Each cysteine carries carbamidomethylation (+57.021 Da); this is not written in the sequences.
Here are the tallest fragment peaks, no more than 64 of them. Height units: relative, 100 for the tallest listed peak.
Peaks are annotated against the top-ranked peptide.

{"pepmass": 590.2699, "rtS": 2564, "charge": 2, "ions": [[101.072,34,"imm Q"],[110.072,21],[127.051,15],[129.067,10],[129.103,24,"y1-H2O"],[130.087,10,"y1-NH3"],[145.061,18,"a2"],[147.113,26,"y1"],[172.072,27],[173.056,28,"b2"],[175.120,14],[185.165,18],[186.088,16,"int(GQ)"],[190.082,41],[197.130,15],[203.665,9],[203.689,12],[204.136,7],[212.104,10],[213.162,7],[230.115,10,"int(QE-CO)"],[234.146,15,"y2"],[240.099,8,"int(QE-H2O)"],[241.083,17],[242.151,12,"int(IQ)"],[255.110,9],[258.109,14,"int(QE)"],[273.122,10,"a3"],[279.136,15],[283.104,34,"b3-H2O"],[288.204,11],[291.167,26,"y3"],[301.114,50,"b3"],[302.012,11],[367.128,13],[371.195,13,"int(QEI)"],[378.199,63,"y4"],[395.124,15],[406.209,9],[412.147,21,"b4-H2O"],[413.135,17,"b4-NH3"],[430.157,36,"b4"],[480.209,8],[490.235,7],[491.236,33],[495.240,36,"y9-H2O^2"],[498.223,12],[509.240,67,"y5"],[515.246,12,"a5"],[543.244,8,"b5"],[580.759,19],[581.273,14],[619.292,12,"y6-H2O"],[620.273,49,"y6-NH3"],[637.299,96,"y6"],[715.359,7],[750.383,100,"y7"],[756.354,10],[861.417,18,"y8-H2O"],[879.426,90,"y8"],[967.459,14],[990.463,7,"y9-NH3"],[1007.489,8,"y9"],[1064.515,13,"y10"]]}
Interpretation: N[Deamidated]GQEIQMSGSK
Reliability: confident, 98%
Elemental formula: C46H78N14O20S | Precursor mass error: +1.3 ppm | Matched intensity: 70% | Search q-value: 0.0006 | Source protein: Myosin-binding protein C, cardiac-type (MYBPC3, Q14896) | Protein positions: 399-409 | Residues whose order the peaks leave open: none

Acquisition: Taxon: Homo sapiens. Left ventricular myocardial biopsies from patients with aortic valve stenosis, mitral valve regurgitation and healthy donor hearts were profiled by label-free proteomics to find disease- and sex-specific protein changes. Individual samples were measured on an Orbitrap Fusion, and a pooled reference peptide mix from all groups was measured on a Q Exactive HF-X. Digested with trypsin. Fragmentation = HCD.